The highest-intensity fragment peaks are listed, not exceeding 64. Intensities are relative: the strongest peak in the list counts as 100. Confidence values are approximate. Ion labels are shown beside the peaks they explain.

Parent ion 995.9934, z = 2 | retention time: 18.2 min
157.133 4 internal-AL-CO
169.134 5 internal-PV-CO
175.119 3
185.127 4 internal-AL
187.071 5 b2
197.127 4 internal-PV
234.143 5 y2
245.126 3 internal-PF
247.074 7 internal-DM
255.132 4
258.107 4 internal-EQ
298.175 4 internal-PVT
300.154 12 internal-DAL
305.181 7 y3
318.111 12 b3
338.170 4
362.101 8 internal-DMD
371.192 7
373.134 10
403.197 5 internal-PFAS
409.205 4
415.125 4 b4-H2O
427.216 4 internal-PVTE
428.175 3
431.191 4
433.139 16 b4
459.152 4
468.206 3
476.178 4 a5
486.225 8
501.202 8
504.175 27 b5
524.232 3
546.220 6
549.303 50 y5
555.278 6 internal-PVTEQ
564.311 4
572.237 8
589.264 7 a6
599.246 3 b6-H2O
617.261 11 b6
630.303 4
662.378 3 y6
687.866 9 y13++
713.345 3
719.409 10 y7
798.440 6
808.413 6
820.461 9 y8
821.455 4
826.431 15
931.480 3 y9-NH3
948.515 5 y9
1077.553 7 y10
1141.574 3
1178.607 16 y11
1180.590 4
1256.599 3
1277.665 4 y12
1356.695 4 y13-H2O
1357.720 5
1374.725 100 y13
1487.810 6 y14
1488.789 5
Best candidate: ADMDALPVTEQTGLPFASK, 0.99
Mods: none
Bond coverage: 15 of 18
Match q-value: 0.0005
Observed mass: 1989.972 Da
Order not fixed by the main ion series: A1-D2, P15-F16, S18-K19

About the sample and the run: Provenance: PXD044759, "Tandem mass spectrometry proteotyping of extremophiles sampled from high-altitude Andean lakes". Conditions of this sample: organism: unclassified Chromatiaceae bacterium; strain: isolate SS13; material: cells. Enzyme: trypsin. The instrument used was Q Exactive HF.